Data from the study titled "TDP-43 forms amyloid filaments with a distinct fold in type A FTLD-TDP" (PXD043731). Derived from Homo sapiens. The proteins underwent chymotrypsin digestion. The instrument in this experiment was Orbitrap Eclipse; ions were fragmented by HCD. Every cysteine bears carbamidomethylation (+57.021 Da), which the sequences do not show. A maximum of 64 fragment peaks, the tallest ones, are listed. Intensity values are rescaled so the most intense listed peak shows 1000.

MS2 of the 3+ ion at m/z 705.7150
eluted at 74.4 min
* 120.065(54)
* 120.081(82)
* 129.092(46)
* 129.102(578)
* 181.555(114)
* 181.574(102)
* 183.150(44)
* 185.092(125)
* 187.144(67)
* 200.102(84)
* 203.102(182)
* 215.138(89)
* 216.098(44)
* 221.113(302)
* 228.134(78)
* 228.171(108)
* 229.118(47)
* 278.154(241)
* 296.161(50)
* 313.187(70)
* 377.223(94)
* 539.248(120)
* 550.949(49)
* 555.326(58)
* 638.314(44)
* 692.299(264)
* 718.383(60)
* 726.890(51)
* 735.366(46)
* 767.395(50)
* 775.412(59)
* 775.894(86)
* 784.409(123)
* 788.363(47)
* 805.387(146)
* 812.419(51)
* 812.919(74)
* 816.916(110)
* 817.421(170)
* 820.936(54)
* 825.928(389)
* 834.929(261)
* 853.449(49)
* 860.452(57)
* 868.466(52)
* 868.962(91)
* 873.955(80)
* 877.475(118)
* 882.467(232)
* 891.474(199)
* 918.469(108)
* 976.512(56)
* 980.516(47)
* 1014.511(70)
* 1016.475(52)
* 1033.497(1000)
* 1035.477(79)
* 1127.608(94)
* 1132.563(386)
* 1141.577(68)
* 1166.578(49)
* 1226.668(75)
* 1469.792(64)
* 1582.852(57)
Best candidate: QALNEVKGRILDDDTIITT
Assignment confidence: very high, 99%
Also possible: none in contention
PTMs: none; Calculated mass: 2114.1219 Da; Mass error: +0.6 ppm; Intensity explained: 30%; Backbone bonds with an ion: 9 of 18; Source protein: Cytoplasmic dynein 1 heavy chain 1 (DYNC1H1, Q14204); Location: 3751-3769; Species: Homo sapiens; Termini: one end was not made by the enzyme
Peak identities:
120.065 y1
200.102 b2
203.102 y2-18
221.113 y2
296.161 b3-17
313.187 b3
539.248 b5-17
555.326 b10(2+)
638.314 b6-17
718.383 b13-17(2+)
726.890 b13(2+)
775.412 b14-18(2+)
775.894 b14-17(2+)
784.409 b14(2+)
825.928 b15-18(2+)
834.929 b15(2+)
882.467 b16-18(2+)
891.474 b16(2+)